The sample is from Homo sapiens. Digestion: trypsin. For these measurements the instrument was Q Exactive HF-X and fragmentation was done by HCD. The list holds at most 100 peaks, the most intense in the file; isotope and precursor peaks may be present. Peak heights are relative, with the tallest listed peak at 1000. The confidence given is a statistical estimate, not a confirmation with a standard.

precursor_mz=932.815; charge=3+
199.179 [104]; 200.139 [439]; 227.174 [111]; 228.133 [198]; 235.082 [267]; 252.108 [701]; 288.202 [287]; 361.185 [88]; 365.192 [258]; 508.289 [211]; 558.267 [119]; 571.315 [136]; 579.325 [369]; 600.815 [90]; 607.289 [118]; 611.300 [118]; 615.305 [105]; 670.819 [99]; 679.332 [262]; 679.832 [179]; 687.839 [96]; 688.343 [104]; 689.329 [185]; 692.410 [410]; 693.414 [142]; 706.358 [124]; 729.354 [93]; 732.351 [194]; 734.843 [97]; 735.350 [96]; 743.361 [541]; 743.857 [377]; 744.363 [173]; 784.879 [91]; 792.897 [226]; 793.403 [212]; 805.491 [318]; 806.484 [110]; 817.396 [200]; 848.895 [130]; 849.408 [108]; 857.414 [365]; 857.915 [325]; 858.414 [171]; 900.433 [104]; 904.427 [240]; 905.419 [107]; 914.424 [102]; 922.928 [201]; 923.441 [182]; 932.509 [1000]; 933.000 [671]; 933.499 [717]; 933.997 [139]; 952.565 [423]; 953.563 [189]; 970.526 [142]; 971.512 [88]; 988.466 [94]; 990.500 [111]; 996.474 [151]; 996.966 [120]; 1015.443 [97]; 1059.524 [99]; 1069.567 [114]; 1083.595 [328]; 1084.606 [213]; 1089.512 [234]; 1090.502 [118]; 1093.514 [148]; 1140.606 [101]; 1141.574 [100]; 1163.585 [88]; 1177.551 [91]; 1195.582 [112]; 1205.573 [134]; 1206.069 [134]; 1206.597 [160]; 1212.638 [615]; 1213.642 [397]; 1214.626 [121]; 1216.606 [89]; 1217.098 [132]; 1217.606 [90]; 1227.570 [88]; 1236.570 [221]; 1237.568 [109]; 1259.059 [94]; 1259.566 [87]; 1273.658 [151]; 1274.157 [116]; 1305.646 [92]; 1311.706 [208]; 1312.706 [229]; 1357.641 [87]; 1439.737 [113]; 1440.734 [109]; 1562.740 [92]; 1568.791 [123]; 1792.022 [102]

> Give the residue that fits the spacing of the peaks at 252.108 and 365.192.
The distance between the peaks is 113.084, which fits the residue mass of leucine or isoleucine (L/I), 113.084.

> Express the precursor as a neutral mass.
That works out to 2795.423 Da: (m/z − 1.00728) × 3.

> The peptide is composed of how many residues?
The peptide is 25 residues long.

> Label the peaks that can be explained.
{"508.289": "y(4)", "579.325": "y(5)", "692.410": "y(6)", "805.491": "y(7)", "952.565": "y(8)", "1083.595": "y(9)", "1212.638": "y(10)", "1311.706": "y(11)", "1439.737": "y(12)", "1568.791": "y(13)", "1216.606": "y(22)++", "252.108": "b(2)", "365.192": "b(3)", "607.289": "b(5)", "706.358": "b(6)", "900.433": "b(8)", "558.267": "b(11)++", "1357.641": "b(13)", "679.332": "b(13)++", "743.361": "b(14)++", "792.897": "b(15)++", "857.414": "b(16)++", "922.928": "b(17)++", "996.474": "b(18)++", "235.082": "b(2)-NH3", "688.343": "b(6)-H2O", "689.329": "b(6)-NH3", "670.819": "b(13)-NH3++", "734.843": "b(14)-NH3++", "848.895": "b(16)-NH3++", "914.424": "b(17)-NH3++", "199.179": "internal LL-CO", "200.139": "internal LN-CO", "227.174": "internal LL", "228.133": "internal LN", "679.832": "b(13)++ isotope", "693.414": "y(6) isotope", "735.350": "b(14)-NH3++ isotope", "743.857": "b(14)++ isotope", "744.363": "b(14)++ 2nd isotope", "793.403": "b(15)++ isotope", "857.915": "b(16)++ isotope", "858.414": "b(16)++ 2nd isotope", "953.563": "y(8) isotope", "1084.606": "y(9) isotope", "1213.642": "y(10) isotope", "1217.098": "y(22)++ isotope", "1217.606": "y(22)++ 2nd isotope", "1312.706": "y(11) isotope", "1440.734": "y(12) isotope"}

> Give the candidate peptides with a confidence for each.
1) NHLNQVGHTGGLEQVEMFLLAYAVR	99%

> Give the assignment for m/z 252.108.
The peak at m/z 252.108 belongs to b(2), i.e. the first 2 residues (NH), charge 1+.

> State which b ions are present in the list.
b2, b3, b5, b6, b8, b11, b13, b14, b15, b16, b17 and b18.